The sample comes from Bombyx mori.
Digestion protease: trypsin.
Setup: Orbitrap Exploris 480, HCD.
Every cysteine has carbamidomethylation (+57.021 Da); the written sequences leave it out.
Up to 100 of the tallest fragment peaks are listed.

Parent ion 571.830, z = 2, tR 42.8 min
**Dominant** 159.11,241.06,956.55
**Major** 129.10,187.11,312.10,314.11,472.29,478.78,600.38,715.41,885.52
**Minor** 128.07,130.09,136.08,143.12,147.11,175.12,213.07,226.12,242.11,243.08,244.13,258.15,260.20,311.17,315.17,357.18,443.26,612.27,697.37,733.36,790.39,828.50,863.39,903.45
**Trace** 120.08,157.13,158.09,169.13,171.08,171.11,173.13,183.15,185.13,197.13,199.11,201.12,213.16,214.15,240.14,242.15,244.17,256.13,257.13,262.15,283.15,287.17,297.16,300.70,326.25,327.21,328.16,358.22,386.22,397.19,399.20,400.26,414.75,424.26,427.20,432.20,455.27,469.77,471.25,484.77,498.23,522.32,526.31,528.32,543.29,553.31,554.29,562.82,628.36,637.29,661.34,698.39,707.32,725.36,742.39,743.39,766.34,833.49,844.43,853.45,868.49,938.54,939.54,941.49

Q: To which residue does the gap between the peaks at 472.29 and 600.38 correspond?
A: The gap amounts to 128.09; the matching residue is lysine (K) at residue mass 128.09.

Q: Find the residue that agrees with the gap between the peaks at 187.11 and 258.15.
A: The gap comes to 71.04. The residue that fits is alanine (A), residue mass 71.04.

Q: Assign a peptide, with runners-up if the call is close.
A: SVAGIDKPLSR (99%)

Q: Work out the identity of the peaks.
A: y1 (175.12), y2 (262.15), y4 (472.29), y5 (600.38), y5++ (300.70), y6 (715.41), y7 (828.50), y7++ (414.75), y8 (885.52), y8++ (443.26), y9 (956.55), y9++ (478.78), y10++ (528.32), b2 (187.11), b3 (258.15), b4 (315.17), b10++ (484.77), y1-NH3 (158.09), y4-NH3 (455.27), y6-NH3 (698.39), y8-NH3 (868.49), y9-H2O (938.54), y9-NH3 (939.54), y9-H2O++ (469.77), b3-H2O (240.14), b4-H2O (297.16), a2 (159.11), a4 (287.17), int VA-CO (143.12), int VA (171.11), int LS-CO (173.13), int LS (201.12), int AGI (242.15), int DK (244.13), int AGID (357.18)
Probable co-eluting peptide: RPEDNLKPEGEFER (3+, m/z 572.62): b4 (498.23), b5 (612.27), y5 (637.29), b6 (725.36), y6 (766.34), b7 (853.45), y7 (863.39)